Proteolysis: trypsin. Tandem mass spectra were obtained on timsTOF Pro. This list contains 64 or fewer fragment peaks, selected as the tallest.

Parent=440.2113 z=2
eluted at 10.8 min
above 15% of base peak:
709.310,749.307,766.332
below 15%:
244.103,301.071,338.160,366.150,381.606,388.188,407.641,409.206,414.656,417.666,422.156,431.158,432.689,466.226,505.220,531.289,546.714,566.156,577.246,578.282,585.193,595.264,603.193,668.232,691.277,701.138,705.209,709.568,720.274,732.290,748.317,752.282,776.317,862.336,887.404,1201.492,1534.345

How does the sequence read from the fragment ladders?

The precursor ion at m/z 440.2113 carries charge 2+, so its neutral mass is 878.408 Da.

y series | from C-terminus | start H2O + H+ (19.018):
y? 409.206: +390.188 = residues not identified by this step
y? 466.226: +57.020 = G
y? 595.264: +129.038 = E
y? 709.310: +114.046 = N
y? 766.332: +57.022 = G
Final y -> MH+: 113.08 = L/I

Putting the steps together: LGNEG<gap 390.188>. This is not a full sequence. Any L could be I.

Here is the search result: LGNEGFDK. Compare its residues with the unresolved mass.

Gap 390.188 -> FDK (390.190)
The whole peptide comes to 878.413 Da, against 878.408 measured.

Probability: 99%
Peak labels: 409.206 y(3) | 466.226 y(4) | 595.264 y(5) | 709.310 y(6) | 748.317 y(7)-H2O | 749.307 y(7)-NH3 | 766.332 y(7)